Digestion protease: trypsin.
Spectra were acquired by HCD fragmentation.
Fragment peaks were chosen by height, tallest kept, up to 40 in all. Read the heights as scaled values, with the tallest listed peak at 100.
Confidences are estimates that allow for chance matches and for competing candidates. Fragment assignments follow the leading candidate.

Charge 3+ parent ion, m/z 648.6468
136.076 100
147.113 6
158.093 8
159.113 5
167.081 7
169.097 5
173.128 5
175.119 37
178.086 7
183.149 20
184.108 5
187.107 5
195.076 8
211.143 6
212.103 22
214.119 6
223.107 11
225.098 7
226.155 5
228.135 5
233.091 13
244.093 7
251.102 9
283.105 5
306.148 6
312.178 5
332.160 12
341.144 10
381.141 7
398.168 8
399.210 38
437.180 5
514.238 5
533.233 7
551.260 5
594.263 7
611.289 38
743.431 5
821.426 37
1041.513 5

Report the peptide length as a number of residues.
Residue count: 17.

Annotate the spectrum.
mz,ion
136.076,imm. Y
158.093,y1-NH3
159.113,SV-CO internal
169.097,SV-H2O internal
175.119,y1
183.149,PL-CO internal
184.108,NP-CO internal
187.107,SV internal
211.143,PL internal
212.103,NP internal
214.119,VN internal
223.107,a2
225.098,SH internal
233.091,b2-H2O
244.093,NE internal
251.102,b2
306.148,y5++
312.178,y2
332.160,b3-H2O
341.144,PNE internal
398.168,PNEG internal
399.210,y3
437.180,PDSH internal
514.238,y4
594.263,y5-NH3
611.289,y5
821.426,y7
1041.513,y9

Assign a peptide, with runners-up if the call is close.
YSVVNPNEGYPLPDSHR [firm]

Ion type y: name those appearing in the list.
y1, y2, y3, y4, y5, y7 and y9.

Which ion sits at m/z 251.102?
m/z 251.102 is b2: the first 2 residues (YS), charge 1+.